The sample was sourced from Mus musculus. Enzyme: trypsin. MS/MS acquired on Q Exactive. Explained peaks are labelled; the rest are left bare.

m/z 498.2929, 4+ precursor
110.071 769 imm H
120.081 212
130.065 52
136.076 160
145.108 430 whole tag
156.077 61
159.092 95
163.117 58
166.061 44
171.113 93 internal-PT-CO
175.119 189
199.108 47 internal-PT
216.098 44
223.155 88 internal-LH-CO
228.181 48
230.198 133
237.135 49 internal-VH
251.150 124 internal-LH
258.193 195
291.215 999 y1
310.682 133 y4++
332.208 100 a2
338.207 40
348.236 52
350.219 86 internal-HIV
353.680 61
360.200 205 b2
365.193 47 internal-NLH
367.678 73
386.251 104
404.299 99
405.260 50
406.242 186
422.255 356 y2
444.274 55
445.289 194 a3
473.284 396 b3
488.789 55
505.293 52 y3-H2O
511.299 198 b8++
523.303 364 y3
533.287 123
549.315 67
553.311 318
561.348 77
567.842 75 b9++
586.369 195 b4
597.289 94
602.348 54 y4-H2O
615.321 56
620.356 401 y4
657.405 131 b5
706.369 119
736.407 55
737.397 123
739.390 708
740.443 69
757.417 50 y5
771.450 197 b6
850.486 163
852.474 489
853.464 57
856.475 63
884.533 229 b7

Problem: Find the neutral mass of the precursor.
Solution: A neutral mass of 1989.142 Da follows from (m/z − 1.00728) × 4.

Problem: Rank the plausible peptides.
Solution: [iTRAQ4plex]-SQILANLHIVHPTMK[iTRAQ4plex]
Assignment confidence: almost certain

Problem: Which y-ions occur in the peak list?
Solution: y1, y2, y3, y4 and y5.

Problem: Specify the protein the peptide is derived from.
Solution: Dynein axonemal heavy chain 12 (Dnah12, Q3V0Q1), residues 198 to 212.

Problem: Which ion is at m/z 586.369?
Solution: The ion at m/z 586.369 is b4, corresponding to the first 4 residues (SQIL), charge 1+.